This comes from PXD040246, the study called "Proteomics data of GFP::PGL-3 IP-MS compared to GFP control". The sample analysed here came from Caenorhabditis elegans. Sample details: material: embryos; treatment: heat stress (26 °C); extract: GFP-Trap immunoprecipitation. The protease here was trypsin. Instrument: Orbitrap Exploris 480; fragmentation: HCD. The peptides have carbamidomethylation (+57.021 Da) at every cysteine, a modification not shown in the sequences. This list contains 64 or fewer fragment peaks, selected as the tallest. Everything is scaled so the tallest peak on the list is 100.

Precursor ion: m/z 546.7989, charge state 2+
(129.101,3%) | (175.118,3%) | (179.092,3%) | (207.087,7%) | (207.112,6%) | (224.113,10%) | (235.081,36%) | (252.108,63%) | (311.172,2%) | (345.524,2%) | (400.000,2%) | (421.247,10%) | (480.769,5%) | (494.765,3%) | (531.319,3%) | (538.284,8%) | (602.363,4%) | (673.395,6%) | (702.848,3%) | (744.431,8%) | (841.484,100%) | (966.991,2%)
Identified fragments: 175.118 -> y1+, 224.113 -> a2+, 235.081 -> b2-NH3+, 252.108 -> b2+, 311.172 -> internal PAAA, 421.247 -> y9++, 480.769 -> y10-H2O++, 531.319 -> y5+, 538.284 -> precursor-NH3++, 602.363 -> y6+, 673.395 -> y7+, 744.431 -> y8+, 841.484 -> y9+
Top hit: NHPAAASVVAR
Match probability: 0.99
Other contenders: none close
Molecular formula: C46H77N17O14
Mass error: -0.3 ppm
Bonds covered: 6 of 10
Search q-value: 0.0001
Organism: Caenorhabditis elegans
Order taken from the database: N1-H2, S7-A10